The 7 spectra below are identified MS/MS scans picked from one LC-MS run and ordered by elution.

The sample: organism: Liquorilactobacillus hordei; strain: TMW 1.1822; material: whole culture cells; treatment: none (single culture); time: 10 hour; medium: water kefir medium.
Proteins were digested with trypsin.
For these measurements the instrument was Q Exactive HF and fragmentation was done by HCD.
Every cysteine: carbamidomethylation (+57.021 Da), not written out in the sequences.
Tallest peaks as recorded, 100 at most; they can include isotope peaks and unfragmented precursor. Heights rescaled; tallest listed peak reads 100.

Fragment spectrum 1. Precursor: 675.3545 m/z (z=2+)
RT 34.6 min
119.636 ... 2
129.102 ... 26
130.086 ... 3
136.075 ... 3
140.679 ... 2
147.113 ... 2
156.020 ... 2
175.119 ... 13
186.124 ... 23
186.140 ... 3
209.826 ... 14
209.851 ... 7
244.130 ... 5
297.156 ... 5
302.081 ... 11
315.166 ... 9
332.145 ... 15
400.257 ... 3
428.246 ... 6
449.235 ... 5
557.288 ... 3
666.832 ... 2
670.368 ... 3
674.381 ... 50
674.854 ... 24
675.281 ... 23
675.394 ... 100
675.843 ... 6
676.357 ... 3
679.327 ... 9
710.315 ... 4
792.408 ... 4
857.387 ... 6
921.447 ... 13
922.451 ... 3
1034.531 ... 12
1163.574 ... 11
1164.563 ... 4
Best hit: GKEIELTESTNK via the M+1 peak
ID confidence: 0.99
Modified residues: none
Chemical formula: C56H97N15O23
Calculated monoisotopic mass: 1347.6882 Da
Share of listed intensity explained: 39%
Neutral mass: 1348.694 Da (M+1 peak)
Assigned peaks: 129.102 y1-H2O; 674.854 prec^2; 186.124 b2; 921.447 y8; 1034.531 y9; 1163.574 y10; 315.166 b3; 679.327 y6; 428.246 b4; 244.130 y2-NH3; 449.235 y4; 297.156 b3-H2O; 792.408 y7; 922.451 y8 M+1; 130.086 y1-NH3; 400.257 a4; 670.368 b6; 557.288 b5; 147.113 y1

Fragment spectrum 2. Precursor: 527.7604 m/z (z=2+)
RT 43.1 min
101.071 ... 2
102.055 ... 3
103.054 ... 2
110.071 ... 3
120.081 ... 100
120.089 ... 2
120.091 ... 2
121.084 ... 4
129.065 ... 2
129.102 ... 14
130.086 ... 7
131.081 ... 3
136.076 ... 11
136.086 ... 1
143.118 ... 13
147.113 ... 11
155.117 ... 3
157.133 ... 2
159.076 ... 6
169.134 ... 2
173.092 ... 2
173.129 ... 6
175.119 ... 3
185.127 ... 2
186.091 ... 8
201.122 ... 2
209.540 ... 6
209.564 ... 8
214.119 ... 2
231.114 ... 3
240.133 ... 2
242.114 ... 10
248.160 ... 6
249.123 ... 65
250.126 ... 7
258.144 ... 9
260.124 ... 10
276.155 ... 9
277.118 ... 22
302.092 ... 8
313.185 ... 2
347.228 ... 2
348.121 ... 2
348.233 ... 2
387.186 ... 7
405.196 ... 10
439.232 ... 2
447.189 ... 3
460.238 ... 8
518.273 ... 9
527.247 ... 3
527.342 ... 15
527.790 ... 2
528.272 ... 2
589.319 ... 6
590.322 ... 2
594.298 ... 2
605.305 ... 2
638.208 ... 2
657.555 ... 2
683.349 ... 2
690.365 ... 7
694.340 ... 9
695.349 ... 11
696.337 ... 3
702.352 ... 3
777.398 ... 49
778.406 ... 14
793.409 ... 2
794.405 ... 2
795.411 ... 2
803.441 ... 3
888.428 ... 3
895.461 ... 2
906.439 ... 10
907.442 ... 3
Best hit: FESTALEEK via the M+1 peak
ID confidence: 0.99
Modified residues: none
Chemical formula: C46H72N10O18
Calculated monoisotopic mass: 1052.5026 Da
Share of listed intensity explained: 66%
Neutral mass: 1053.506 Da (M+1 peak)
Assigned peaks: 120.081 Imm-F; 249.123 a2; 777.398 y7; 277.118 b2; 778.406 y7 M+1; 129.102 y1-H2O; 147.113 y1; 242.114 internal-STA-H2O; 405.196 y3; 260.124 internal-STA; 906.439 y8; 276.155 y2; 258.144 y2-H2O; 130.086 y1-NH3; 690.365 y6; 387.186 y3-H2O; 250.126 a2 M+1; 589.319 y5; 121.084 Imm-F M+1; 102.055 Imm-E; 447.189 b4-H2O; 888.428 y8-H2O; 907.442 y8 M+1; 590.322 y5 M+1; 185.127 internal-AL; 157.133 internal-AL-CO; 173.092 internal-TA

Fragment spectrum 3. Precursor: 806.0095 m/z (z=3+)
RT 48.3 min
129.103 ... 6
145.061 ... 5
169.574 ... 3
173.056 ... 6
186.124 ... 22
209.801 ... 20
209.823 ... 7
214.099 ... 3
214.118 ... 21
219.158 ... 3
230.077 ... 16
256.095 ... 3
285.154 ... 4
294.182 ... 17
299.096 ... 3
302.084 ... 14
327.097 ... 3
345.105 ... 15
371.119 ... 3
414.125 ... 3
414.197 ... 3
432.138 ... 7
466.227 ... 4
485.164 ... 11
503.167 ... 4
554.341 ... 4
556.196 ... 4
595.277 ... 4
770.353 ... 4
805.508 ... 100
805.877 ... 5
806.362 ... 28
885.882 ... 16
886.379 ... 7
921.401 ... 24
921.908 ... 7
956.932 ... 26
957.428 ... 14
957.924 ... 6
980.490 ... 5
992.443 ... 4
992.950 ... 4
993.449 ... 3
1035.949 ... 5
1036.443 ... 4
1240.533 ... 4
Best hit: DGGDSAAAGTEDKTNDDTVEGDFK via the M+1 peak
ID confidence: 0.90
Modified residues: none
Chemical formula: C96H147N27O46
Calculated monoisotopic mass: 2413.9994 Da
Share of listed intensity explained: 52%
Neutral mass: 2415.007 Da (M+1 peak)
Assigned peaks: 956.932 y18^2; 921.401 y17^2; 214.118 internal-AAA; 294.182 y2; 230.077 b3; 885.882 y16^2; 345.105 b4; 957.428 y18^2 M+1; 485.164 b6-H2O; 432.138 b5; 921.908 y17^2 M+1; 886.379 y16^2 M+1; 957.924 y18^2 M+2; 129.103 y1-H2O; 173.056 b2; 145.061 a2; 1035.949 y20^2; 1240.533 y11; 992.950 y19^2 M+1; 503.167 b6; 466.227 y4; 1036.443 y20^2 M+1; 992.443 y19^2; 595.277 y5; 556.196 b7-H2O; 327.097 b4-H2O; 414.125 b5-H2O; 993.449 y19^2 M+2

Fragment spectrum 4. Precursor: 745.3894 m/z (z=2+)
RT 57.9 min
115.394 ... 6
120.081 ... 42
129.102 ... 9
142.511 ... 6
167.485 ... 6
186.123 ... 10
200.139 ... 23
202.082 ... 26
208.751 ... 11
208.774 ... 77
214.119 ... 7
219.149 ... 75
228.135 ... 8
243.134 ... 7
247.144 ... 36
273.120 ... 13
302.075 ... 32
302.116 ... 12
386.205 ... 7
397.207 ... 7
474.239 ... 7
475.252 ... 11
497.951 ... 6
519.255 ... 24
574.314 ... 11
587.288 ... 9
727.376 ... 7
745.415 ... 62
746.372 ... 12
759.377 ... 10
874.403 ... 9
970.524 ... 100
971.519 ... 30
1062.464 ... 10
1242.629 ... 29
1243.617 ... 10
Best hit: FVSNAPAEVVAQEK via the M+1 peak
ID confidence: 0.90
Modified residues: none
Chemical formula: C66H105N17O22
Calculated monoisotopic mass: 1487.7620 Da
Share of listed intensity explained: 55%
Neutral mass: 1488.764 Da (M+1 peak)
Assigned peaks: 970.524 y9; 219.149 a2; 120.081 Imm-F; 247.144 b2; 971.519 y9 M+1; 1242.629 y12; 202.082 internal-SN; 519.255 b5; 273.120 internal-SNA; 475.252 y4; 574.314 y5; 129.102 y1-H2O; 397.207 internal-PAEV; 386.205 y3-H2O

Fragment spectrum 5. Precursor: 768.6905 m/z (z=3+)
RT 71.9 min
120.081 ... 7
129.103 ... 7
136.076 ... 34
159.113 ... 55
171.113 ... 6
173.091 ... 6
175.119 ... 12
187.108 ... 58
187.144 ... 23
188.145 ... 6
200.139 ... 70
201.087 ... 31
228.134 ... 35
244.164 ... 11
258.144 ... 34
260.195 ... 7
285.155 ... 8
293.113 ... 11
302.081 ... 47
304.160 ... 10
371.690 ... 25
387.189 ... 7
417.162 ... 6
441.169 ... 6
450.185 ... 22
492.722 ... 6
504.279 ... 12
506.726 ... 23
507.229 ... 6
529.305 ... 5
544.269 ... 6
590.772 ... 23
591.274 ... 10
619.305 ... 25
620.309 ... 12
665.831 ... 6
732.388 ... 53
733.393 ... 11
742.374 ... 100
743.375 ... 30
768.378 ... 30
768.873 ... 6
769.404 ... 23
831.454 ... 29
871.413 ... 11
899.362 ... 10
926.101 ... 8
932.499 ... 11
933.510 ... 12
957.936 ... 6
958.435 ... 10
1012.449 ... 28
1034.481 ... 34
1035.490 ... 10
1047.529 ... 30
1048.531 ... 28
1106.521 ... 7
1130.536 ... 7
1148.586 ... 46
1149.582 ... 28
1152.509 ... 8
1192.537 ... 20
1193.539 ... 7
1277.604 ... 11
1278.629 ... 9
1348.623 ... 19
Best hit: QDNHQFELVSAYEPTGDQPK via the M+1 peak
ID confidence: 0.90
Modified residues: none
Chemical formula: C100H147N27O36
Calculated monoisotopic mass: 2302.0502 Da
Share of listed intensity explained: 35%
Neutral mass: 2303.050 Da (M+1 peak)
Assigned peaks: 742.374 y7; 1034.481 y9; 258.144 internal-VSA; 136.076 Imm-Y; 743.375 y7 M+1; 1012.449 b8; 371.690 y7^2; 590.772 b10-H2O^2; 506.726 b8^2; 450.185 b7^2; 1192.537 y11; 244.164 y2; 871.413 y8; 591.274 b10-H2O^2 M+1; 1035.490 y9 M+1; 899.362 b7; 129.103 y1-H2O; 1193.539 y11 M+1; 120.081 Imm-F; 507.229 b8^2 M+1; 544.269 y5

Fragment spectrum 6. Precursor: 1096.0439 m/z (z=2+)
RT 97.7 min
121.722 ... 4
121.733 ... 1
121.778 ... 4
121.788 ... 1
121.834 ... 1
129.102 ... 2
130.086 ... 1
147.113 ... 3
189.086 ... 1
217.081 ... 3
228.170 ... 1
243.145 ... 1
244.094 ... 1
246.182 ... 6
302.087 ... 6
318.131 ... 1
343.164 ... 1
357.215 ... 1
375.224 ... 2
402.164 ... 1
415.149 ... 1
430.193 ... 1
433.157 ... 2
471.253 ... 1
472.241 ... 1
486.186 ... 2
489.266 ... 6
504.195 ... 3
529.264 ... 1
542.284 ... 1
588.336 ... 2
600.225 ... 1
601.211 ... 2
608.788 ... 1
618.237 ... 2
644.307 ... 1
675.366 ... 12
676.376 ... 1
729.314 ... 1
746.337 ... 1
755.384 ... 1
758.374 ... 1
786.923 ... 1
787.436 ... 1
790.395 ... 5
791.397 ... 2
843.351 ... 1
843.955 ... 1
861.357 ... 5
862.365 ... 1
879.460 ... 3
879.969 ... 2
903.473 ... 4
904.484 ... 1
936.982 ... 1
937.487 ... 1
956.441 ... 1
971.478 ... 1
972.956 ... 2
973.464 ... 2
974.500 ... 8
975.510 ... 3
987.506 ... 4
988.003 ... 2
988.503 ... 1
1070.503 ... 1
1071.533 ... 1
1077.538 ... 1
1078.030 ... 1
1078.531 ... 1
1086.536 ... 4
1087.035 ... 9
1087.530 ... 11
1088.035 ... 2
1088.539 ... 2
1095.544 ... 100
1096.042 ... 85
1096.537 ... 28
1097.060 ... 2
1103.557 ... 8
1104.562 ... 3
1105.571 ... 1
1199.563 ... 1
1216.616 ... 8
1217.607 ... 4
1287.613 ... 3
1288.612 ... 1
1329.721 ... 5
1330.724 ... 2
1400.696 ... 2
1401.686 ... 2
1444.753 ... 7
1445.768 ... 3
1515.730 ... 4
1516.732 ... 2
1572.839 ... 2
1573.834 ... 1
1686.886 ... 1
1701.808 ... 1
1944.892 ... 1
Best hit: SETDANKDLLEALDSVNEVK via the M+1 peak
ID confidence: 0.99
Modified residues: none
Chemical formula: C91H152N24O38
Calculated monoisotopic mass: 2189.0699 Da
Share of listed intensity explained: 91%
Neutral mass: 2190.073 Da (M+1 peak)
Assigned peaks: 1095.544 prec^2; 1096.042 prec^2 M+1; 1096.537 prec^2 M+2; 675.366 y6; 1087.530 prec-NH3^2 M+1; 1087.035 prec-NH3^2; 1103.557 y10; 974.500 y9; 1444.753 y13; 489.266 y4; 246.182 y2; 790.395 y7; 1329.721 y12; 861.357 b8; 1515.730 b14; 1086.536 prec-H2O^2; 987.506 y18^2; 903.473 y8; 879.460 y16^2; 217.081 b2; 147.113 y1; 504.195 b5; 1287.613 b12; 1104.562 y10 M+1; 1445.768 y13 M+1; 975.510 y9 M+1; 1330.724 y12 M+1; 1400.696 b13; 972.956 b18^2; 973.464 b18^2 M+1; 129.102 y1-H2O; 1516.732 b14 M+1; 601.211 b6-NH3; 433.157 b4; 879.969 y16^2 M+1; 618.237 b6; 1088.539 prec-NH3^2 M+3; 375.224 y3; 588.336 y5; 1088.035 prec-NH3^2 M+2; 988.003 y18^2 M+1; 791.397 y7 M+1; 486.186 b5-H2O; 1572.839 y14; 357.215 y3-H2O; 1701.808 b16; 244.094 internal-NE; 130.086 y1-NH3; 1105.571 y10 M+2; 862.365 b8 M+1; 843.955 y15^2; 988.503 y18^2 M+2; 600.225 b6-H2O; 472.241 y4-NH3; 243.145 internal-NK; 786.923 y14^2; 758.374 b14^2; 1573.834 y14 M+1; 1070.503 b10-NH3; 729.314 b7-NH3; 1686.886 y15; 746.337 b7; 1944.892 b18; 402.164 internal-TDAN; 956.441 b9-H2O; 936.982 y17^2; 1288.612 b12 M+1; 644.307 b12^2; 904.484 y8 M+1; 318.131 b3; 343.164 internal-VNE; 937.487 y17^2 M+1; 415.149 b4-H2O; 843.351 b8-H2O; 430.193 internal-SVNE; 189.086 a2; 228.170 y2-H2O; 608.788 b11^2; 471.253 y4-H2O

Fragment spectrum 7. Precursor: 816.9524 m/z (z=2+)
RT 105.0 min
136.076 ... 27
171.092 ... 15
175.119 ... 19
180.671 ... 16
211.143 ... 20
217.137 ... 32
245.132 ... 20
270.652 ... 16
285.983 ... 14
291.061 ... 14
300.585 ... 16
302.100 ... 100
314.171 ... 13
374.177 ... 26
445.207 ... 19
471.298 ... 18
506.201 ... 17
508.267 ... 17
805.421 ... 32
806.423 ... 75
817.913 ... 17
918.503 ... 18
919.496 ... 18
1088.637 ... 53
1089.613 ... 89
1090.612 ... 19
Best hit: MLEAVGLLPEQLYR via the M+1 peak
ID confidence: 0.85
Next best: other (prob. 0.15)
Modified residues: none
Chemical formula: C74H122N18O21S
Calculated monoisotopic mass: 1630.8753 Da
Share of listed intensity explained: 38%
Neutral mass: 1631.890 Da (M+1 peak)
Assigned peaks: 806.423 y6 M+1; 805.421 y6; 217.137 a2; 136.076 Imm-Y; 374.177 b3; 245.132 b2; 175.119 y1; 445.207 b4; 918.503 y7; 314.171 internal-LEA